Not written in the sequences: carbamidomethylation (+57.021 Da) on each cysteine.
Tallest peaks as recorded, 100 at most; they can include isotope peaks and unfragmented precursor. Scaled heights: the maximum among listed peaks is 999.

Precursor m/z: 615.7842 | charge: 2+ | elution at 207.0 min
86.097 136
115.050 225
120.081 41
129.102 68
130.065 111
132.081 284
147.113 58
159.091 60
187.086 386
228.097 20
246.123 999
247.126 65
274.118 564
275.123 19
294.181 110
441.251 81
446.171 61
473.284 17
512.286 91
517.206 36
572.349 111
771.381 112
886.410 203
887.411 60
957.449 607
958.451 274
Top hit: SWADMQAFFK [99%]
PTMs: none | Formula: C58H79N13O15S | Monoisotopic mass: 1229.5539 Da | Precursor error: -0.1 ppm | Share of listed intensity explained: 72% | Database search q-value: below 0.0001 | Protein match: Dienelactone hydrolase family protein (PP_1184, Q88NM3) | Taxon: Pseudomonas putida | Precursor neutral mass: 1229.554 Da
Assigned peaks:
120.08,immonium F
129.10,y1-H2O
147.11,y1
159.09,immonium W
246.12,a2
247.13,a2 M+1
274.12,b2
275.12,b2 M+1
294.18,y2
441.25,y3
446.17,ADMQ internal
512.29,y4
771.38,y6
886.41,y7
887.41,y7 M+1
957.45,y8
958.45,y8 M+1

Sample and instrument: Sampled organism(s): Pseudomonas putida KT2440. Conditions of this sample: strain: PaW85 (KT2440 isogenic); material: whole cells; genotype: wild type; medium: M9 glucose + casamino acids; time: mid-log phase. Protease for the digest: trypsin. The instrument was LTQ Orbitrap XL.